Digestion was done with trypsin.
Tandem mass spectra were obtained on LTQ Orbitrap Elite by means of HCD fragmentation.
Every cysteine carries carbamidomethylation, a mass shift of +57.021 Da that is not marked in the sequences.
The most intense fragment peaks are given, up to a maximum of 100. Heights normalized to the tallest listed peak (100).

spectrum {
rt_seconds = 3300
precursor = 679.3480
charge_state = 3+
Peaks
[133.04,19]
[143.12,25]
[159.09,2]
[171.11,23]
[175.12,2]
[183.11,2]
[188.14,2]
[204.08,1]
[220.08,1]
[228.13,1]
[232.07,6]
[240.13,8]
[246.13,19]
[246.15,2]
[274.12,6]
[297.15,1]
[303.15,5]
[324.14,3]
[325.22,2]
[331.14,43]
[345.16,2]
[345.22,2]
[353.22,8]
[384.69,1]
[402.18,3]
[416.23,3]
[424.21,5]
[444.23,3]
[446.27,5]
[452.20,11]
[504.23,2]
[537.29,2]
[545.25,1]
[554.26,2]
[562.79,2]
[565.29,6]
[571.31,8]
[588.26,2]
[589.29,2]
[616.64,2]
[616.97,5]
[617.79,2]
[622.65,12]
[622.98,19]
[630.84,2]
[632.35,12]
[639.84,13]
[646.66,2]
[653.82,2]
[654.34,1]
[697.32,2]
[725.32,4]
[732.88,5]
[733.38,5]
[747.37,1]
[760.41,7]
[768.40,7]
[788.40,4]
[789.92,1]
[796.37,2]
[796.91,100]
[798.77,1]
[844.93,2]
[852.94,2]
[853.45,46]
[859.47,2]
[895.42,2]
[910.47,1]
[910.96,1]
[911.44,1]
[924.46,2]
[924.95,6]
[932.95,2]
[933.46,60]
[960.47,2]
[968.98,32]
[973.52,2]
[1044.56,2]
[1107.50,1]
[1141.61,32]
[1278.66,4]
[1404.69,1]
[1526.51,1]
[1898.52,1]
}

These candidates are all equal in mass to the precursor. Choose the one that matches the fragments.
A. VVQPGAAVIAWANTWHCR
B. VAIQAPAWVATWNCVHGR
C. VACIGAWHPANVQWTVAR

C: VACIGAWHPANVQWTVAR. Match counts for b and y ions: 2 for A, 4 for B and 24 for C.

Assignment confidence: firm, 99%
Annotation: y1 at 175.12 | y2 at 246.15 | y3 at 345.22 | y4 at 446.27 | y5 at 632.35 | y6 at 760.41 | y7 at 859.47 | y8 at 973.52 | y9 at 1044.56 | y10 at 1141.61 | y10^2 at 571.31 | y11 at 1278.66 | y11^2 at 639.84 | y12^2 at 732.88 | y13^2 at 768.40 | y14^2 at 796.91 | y15^2 at 853.45 | y16^2 at 933.46 | y16^3 at 622.65 | y17^2 at 968.98 | b2 at 171.11 | b3 at 331.14 | b4 at 444.23 | b8 at 895.42 | b13 at 1404.69 | y10-NH3^2 at 562.79 | y11-H2O^2 at 630.84 | y14-NH3^2 at 788.40 | y15-NH3^2 at 844.93 | y16-H2O^2 at 924.46 | y16-NH3^2 at 924.95 | y17-NH3^2 at 960.47 | a2 at 143.12 | a3 at 303.15 | a4 at 416.23 | AC-CO internal at 204.08 | VQ internal at 228.13 | AC internal at 232.07 | CI-CO internal at 246.13 | CI internal at 274.12 | WH internal at 324.14 | ACI internal at 345.16 | ACIG internal at 402.18 | GAWH internal at 452.20 | C(cam) immonium at 133.04 | W immonium at 159.09 | y16^3 13C at 622.98 | y12^2 13C at 733.38